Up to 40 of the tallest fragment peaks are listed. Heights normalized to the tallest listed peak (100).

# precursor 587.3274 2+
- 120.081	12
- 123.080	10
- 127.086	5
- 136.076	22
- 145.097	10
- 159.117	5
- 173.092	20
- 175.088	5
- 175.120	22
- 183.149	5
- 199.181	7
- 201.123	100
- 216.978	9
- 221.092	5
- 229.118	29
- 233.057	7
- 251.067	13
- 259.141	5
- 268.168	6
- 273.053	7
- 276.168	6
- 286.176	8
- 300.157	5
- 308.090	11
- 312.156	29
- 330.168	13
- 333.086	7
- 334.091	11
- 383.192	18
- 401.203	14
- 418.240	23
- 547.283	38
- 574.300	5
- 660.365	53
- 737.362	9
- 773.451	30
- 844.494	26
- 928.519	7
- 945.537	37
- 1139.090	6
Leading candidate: DITALLEAATR
Reliability: firm, 99%
Theoretical neutral mass: 1172.6401 Da
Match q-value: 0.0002
Source protein: Uncharacterized protein (PTSG_11553, F2TVP2)
Species: Salpingoeca rosetta
Observed mass: 1172.640 Da
Peak identities: 175.120 y1, 276.168 y2, 418.240 y4, 547.283 y5, 660.365 y6, 773.451 y7, 844.494 y8, 945.537 y9, 229.118 b2, 330.168 b3, 401.203 b4, 259.141 y2-NH3, 928.519 y9-NH3, 312.156 b3-H2O, 383.192 b4-H2O, 201.123 a2, 145.097 int. TA-CO, 173.092 int. TA, 268.168 int. ITA-H2O, 286.176 int. ITA

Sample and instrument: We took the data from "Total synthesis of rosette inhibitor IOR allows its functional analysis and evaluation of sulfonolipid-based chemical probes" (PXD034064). The digesting enzyme was trypsin.